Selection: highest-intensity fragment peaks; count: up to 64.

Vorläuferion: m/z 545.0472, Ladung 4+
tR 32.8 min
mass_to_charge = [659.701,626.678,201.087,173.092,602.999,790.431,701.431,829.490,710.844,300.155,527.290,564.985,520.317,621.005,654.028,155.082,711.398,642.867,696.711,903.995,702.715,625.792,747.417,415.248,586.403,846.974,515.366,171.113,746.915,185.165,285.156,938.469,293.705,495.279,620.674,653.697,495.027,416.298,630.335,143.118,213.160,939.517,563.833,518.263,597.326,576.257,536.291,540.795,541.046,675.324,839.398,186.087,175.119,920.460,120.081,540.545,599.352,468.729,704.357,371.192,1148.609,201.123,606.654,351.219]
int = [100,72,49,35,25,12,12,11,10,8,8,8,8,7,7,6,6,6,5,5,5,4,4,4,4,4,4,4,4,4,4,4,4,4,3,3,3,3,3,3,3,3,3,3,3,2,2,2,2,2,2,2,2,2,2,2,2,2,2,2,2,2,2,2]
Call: AEVANLSAHSASPIQDAVLKR, 99%
PTMs: none
Elemental formula: C93H157N29O31
Share of listed intensity explained: 85%
Measured neutral mass: 2176.160 Da
Order not shown by the fragments: P13-I14, L19-K20
Annotated peaks:
175.119	y1+
416.298	y3+
515.366	y4+
586.403	y5+
293.705	y5++
701.431	y6+
351.219	y6++
829.490	y7+
415.248	y7++
520.317	y9++
563.833	y10++
599.352	y11++
642.867	y12++
711.398	y13++
746.915	y14++
790.431	y15++
527.290	y15+++
846.974	y16++
564.985	y16+++
903.995	y17++
602.999	y17+++
939.517	y18++
626.678	y18+++
659.701	y19+++
495.027	y19++++
702.715	y20+++
201.087	b2+
300.155	b3+
371.192	b4+
173.092	a2+
540.545	precursor-H2O++++
540.795	precursor-NH3++++
143.118	VA-CO internal
171.113	VA internal
185.165	VL-CO internal
186.087	AN internal
201.123	LS internal
213.160	VL internal
285.156	VAN internal
495.279	y19++++ iso1
541.046	precursor-NH3++++ iso1
747.417	y14++ iso1

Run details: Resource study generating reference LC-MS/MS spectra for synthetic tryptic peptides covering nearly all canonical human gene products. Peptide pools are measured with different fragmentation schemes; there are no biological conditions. Acquired with HCD fragmentation. Origin: chemical peptide synthesis.